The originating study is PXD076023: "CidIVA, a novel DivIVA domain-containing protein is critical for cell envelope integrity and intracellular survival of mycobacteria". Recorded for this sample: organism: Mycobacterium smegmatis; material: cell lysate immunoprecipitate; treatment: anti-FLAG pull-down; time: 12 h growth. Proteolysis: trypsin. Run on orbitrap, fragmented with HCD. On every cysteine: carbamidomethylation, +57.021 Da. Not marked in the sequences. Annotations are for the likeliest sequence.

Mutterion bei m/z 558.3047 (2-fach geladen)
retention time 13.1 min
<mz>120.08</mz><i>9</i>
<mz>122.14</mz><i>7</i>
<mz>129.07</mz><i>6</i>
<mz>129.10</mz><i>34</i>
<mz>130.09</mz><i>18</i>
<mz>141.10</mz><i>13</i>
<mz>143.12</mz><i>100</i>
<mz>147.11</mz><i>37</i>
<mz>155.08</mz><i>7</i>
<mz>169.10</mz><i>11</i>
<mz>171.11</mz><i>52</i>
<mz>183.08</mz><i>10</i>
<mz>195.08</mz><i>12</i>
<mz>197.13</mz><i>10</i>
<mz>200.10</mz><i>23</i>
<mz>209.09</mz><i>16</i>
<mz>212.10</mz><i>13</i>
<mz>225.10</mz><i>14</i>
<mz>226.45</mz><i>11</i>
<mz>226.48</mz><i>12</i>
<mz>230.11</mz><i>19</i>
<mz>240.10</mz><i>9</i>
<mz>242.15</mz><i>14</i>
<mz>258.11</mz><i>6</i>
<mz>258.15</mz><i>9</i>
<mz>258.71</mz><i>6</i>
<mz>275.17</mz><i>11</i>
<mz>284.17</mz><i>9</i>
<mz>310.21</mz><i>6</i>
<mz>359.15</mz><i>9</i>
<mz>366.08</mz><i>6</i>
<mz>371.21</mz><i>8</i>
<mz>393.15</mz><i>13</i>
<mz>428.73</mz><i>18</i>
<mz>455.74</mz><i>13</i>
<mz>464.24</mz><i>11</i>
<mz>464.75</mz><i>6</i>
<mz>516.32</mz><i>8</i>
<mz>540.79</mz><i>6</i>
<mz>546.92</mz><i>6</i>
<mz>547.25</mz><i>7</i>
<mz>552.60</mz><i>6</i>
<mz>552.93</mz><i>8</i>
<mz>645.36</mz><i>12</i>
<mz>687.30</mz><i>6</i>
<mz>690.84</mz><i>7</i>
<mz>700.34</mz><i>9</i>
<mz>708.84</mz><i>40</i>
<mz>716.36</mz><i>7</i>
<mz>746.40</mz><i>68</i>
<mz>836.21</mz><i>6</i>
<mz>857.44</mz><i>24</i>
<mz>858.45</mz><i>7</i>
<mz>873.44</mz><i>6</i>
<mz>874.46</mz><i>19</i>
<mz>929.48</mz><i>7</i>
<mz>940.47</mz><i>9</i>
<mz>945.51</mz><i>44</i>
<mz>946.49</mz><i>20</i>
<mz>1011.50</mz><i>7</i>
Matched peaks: 147.11 = y_1 | 275.17 = y_2 | 516.32 = y_4 | 645.36 = y_5 | 746.40 = y_6 | 874.46 = y_7 | 945.51 = y_8 | 171.11 = b_2 | 242.15 = b_3 | 129.10 = y_1-H2O | 130.09 = y_1-NH3 | 258.15 = y_2-NH3 | 857.44 = y_7-NH3 | 428.73 = y_7-H2O 2+ | 464.24 = y_8-H2O 2+ | 464.75 = y_8-NH3 2+ | 143.12 = a_2 | 200.10 = internal-AQ | 212.10 = internal-QT-H2O | 230.11 = internal-QT | 240.10 = internal-EQ-H2O | 258.11 = internal-EQ | 359.15 = internal-QTE
Peptide matches:
1) GIAQTEQIQK - high, 99%
Modified residues: none
Chemical formula: C47H82N14O17
Precursor mass error: -3.0 ppm
Matched intensity: 61%
Neutral mass: 1114.595 Da
Stretches of unproven order: G1-I2, Q7-I8